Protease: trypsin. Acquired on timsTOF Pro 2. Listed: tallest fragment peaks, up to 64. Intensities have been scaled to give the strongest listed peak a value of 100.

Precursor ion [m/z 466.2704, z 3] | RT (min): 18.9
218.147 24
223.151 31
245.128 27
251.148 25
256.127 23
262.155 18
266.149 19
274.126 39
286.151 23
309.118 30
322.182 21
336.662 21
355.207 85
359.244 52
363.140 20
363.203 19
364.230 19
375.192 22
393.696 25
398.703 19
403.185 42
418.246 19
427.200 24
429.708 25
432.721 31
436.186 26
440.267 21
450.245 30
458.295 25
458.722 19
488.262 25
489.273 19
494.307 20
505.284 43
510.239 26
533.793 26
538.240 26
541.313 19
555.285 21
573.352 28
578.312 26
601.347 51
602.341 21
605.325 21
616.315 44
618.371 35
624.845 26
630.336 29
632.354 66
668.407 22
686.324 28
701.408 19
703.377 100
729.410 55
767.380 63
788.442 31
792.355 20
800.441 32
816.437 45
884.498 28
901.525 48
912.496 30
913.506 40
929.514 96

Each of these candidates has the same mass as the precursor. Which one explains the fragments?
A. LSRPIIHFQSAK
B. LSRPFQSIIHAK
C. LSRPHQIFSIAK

LSRPFQSIIHAK, candidate B. Totals of matched b and y ions: 1 for A, 7 for B and 2 for C.

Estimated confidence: secure
Matched peaks: y2 +AK = 218.147 | y3 +H = 355.207 | y6 +SII = 668.407 | b5 = 601.347 | b6 +Q = 729.410 | b7 +S = 816.437 | b8 +I = 929.514 | b8-NH3 = 912.496 | a5 = 573.352 | a6 = 701.408 | a7 = 788.442 | a8 = 901.525